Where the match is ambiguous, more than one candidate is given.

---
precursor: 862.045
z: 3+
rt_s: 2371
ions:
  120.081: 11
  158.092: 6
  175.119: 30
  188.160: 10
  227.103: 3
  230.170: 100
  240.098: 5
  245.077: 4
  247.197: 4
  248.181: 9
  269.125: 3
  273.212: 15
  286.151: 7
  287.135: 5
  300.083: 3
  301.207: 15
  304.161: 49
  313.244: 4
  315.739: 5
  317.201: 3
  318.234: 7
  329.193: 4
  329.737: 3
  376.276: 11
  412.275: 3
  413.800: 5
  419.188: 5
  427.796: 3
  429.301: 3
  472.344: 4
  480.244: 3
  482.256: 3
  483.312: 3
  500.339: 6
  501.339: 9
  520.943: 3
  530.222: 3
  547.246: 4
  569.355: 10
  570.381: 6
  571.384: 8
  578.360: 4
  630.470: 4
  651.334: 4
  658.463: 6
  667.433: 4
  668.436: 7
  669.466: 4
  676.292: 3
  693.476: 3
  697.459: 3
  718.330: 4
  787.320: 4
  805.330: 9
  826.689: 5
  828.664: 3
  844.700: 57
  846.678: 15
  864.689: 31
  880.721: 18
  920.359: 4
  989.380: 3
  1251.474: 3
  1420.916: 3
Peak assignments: 120.081 is imm. F | 158.092 is y1-NH3+ | 175.119 is y1+ | 230.170 is whole tag | 273.212 is a1+ | 286.151 is y2-H2O+ | 287.135 is y2-NH3+ | 301.207 is b1+ | 304.161 is y2+ | 329.737 is b2++ | 419.188 is y3+ | 427.796 is b4++ | 530.222 is y4-NH3+ | 547.246 is y4+ | 569.355 is b7-H3PO4++ | 630.470 is a2+ | 658.463 is b2+ | 676.292 is y5+ | 787.320 is y6-H2O+ | 805.330 is y6+ | 920.359 is y7+ | 989.380 is y8-H3PO4+ | 1251.474 is y10-H3PO4+
Top candidate: [TMT6plex]-AK[TMT6plex]PVVS[Phospho]DFDS[Phospho]DEEQDER
How sure: high, 99%
PTMs: a TMT 6/10/11-plex tag on the N-terminus, a TMT 6/10/11-plex tag on K2, phosphorylation on S6 and phosphorylation on S10; Molecular formula: C97[13C]8H166N24[15N]2O45P2; Calculated mass: 2583.1185 Da; Share of listed intensity explained: 51%; Cleavages seen: 10 of 16; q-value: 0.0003; From protein: SWI/SNF-related matrix-associated actin-dependent regulator of chromatin subfamily A member 2 (SMARCA2, P51531); Residues: 1563-1579; Order taken from the database: P3-V4, V5-S10

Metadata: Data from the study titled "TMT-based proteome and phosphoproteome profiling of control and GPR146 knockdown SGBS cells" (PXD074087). The sample under study is from Homo sapiens. The sample: strain: SGBS; material: preadipocyte cells; extract: TiO2-enriched phosphopeptides; multiplexed conditions: control and GPR146 knockdown, 3 replicates each. For digestion, trypsin was used. Spectra were recorded on Orbitrap Fusion Lumos using HCD fragmentation.